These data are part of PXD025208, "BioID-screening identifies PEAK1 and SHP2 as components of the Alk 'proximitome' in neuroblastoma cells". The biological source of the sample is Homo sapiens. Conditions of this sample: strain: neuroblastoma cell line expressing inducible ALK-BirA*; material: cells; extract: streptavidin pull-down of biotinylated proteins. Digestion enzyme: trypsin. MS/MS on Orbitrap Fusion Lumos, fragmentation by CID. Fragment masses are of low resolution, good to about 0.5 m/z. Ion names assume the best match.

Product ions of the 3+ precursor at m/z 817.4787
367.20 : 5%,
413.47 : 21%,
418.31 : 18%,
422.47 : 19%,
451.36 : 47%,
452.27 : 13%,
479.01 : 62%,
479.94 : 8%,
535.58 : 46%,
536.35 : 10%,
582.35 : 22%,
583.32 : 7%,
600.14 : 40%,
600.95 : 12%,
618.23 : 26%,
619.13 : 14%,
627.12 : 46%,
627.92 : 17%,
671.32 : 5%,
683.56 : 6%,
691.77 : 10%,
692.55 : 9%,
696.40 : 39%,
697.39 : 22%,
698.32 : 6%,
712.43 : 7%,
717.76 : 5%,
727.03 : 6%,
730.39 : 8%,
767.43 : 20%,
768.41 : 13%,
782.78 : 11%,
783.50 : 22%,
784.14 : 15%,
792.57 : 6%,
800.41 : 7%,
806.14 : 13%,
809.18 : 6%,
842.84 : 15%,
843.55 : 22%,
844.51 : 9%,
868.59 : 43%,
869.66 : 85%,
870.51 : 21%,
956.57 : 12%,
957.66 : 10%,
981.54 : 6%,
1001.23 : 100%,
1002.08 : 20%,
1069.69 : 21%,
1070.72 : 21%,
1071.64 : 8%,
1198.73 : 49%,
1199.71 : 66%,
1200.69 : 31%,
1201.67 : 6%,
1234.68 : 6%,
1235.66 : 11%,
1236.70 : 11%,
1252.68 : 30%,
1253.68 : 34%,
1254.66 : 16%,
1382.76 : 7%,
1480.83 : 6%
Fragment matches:
* 479.01 = b7 2+
* 1198.73 = b9
* 451.36 = y1
* 627.12 = y9 2+
* 535.58 = b8 2+
* 868.59 = y5
* 600.14 = b9 2+
* 696.40 = y3
* 1252.68 = y9
* 843.55 = b6
* 697.39 = y3 M+1
* 582.35 = y2
* 1069.69 = b8
* 767.43 = y4
* 422.47 = b6 2+
* 418.31 = b1
* 842.84 = b14 2+
* 768.41 = y4 M+1
* 452.27 = y1 M+1
* 956.57 = b7
* 1235.66 = y9-NH3
* 691.77 = b11 2+ or y10 2+
* 844.51 = b6 M+1
* 730.39 = b5
* 712.43 = b5-H2O
* 583.32 = y2 M+1
* 1382.76 = b11
* 1234.68 = y9-H2O
* 981.54 = y6
Assignment: (+304.21)-LPGASLLLEPSSLTANMK(+304.21) 99%
Modified residues: a TMTpro tag on the N-terminus and a TMTpro tag on K18
Explained intensity: 50%
Bond coverage: 13 of 17
Source protein: ALK tyrosine kinase receptor (ALK, Q9UM73)
Protein positions: 1550-1567
Protein's organism: Homo sapiens
Measured neutral mass: 2449.414 Da
Order not shown by the fragments: P2-S5, P10-S11